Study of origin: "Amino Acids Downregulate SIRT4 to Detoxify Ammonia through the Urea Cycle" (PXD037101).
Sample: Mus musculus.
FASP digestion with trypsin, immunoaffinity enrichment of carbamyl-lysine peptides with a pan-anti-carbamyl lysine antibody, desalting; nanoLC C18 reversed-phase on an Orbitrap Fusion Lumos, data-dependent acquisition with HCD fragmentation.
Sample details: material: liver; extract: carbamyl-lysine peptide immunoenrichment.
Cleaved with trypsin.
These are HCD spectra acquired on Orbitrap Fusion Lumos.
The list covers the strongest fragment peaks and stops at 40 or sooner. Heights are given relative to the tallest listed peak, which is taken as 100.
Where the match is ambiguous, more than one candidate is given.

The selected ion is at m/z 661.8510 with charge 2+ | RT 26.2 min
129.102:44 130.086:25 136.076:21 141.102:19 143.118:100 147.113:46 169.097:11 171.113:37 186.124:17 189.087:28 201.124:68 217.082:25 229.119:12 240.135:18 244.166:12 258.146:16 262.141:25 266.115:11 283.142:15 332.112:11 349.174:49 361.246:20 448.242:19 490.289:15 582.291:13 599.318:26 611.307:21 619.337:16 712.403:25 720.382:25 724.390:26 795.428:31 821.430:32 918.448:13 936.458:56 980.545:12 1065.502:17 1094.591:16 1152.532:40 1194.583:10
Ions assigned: 147.113 -> y1 | 262.141 -> y2 | 349.174 -> y3 | 448.242 -> y4 | 611.307 -> y5 | 724.390 -> y6 | 795.428 -> y7 | 980.545 -> y8 | 1094.591 -> y9 | 229.119 -> b2 | 599.318 -> b5 | 712.403 -> b6 | 129.102 -> y1-18 | 130.086 -> y1-17 | 582.291 -> b5-17 | 201.124 -> a2 | 136.076 -> Imm-Y
Top hit: DINK[Carbamidomethyl]ALYVSDK
Confidence in the match: 0.90
Alternative assignments: n/a
Modified residues: carbamidomethylation on K4; Elemental formula: C58H95N15O20; Intensity explained: 46%; Backbone bonds with an ion: 9 of 10; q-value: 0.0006; Source protein: Cytosolic 10-formyltetrahydrofolate dehydrogenase (Aldh1l1, Q8R0Y6); Residues: 842-852; Taxon: Mus musculus; Neutral mass: 1321.687 Da; Stretches of unproven order: D1-I2